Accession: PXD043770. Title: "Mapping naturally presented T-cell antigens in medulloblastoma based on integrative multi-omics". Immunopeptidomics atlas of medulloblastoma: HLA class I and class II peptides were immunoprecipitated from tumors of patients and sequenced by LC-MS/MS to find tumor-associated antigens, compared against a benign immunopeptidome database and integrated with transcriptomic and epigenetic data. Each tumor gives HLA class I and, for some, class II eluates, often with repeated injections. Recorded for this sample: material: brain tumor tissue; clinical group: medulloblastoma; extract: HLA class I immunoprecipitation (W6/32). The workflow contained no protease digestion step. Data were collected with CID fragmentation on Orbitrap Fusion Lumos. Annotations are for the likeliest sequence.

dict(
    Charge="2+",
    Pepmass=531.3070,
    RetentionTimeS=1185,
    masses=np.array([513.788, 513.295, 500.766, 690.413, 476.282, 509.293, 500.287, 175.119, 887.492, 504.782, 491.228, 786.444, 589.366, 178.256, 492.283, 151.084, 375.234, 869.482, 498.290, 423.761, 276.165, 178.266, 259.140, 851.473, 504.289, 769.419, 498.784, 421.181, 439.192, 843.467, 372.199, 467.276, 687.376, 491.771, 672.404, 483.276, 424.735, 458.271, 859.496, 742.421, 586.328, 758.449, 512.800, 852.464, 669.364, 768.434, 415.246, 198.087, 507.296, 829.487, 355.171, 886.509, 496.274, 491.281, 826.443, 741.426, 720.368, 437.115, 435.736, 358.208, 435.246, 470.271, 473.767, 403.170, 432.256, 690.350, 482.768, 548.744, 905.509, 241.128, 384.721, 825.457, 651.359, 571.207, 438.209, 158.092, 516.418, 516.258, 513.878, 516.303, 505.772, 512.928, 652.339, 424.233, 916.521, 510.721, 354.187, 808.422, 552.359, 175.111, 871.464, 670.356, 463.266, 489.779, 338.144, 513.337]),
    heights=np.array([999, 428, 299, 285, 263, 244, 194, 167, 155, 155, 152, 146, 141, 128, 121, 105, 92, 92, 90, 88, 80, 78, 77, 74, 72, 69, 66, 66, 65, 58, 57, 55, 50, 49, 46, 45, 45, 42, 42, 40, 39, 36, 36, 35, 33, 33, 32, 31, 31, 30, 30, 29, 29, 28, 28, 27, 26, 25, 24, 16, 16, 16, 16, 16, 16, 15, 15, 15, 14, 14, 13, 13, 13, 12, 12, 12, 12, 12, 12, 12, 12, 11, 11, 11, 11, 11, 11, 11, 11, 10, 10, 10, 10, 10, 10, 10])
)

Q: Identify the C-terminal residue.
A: The residue is arginine (R).

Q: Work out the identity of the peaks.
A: 175.119 is y(1)+, 276.165 is y(2)+, 375.234 is y(3)+, 476.282 is y(4)+, 589.366 is y(5)+, 690.413 is y(6)+, 423.761 is y(7)++, 467.276 is y(8)++, 372.199 is b(3)+, 586.328 is b(5)+, 687.376 is b(6)+, 786.444 is b(7)+, 887.492 is b(8)+, 158.092 is y(1)-NH3+, 259.140 is y(2)-NH3+, 358.208 is y(3)-NH3+, 458.271 is y(4)-H2O+, 672.404 is y(6)-H2O+, 829.487 is y(7)-NH3+, 415.246 is y(7)-NH3++, 916.521 is y(8)-NH3+, 198.087 is b(2)-H2O+, 354.187 is b(3)-H2O+, 355.171 is b(3)-NH3+, 669.364 is b(6)-H2O+, 670.356 is b(6)-NH3+, 768.434 is b(7)-H2O+, 769.419 is b(7)-NH3+, 384.721 is b(7)-H2O++, 869.482 is b(8)-H2O+, 435.246 is b(8)-H2O++, 435.736 is b(8)-NH3++, 758.449 is a(7)+, 859.496 is a(8)+

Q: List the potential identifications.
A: {"QSRTITVTR": "99%"}

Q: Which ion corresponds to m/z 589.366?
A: You are looking at y(5)+ at m/z 589.366, which corresponds to the last 5 residues (ITVTR), charge 1+.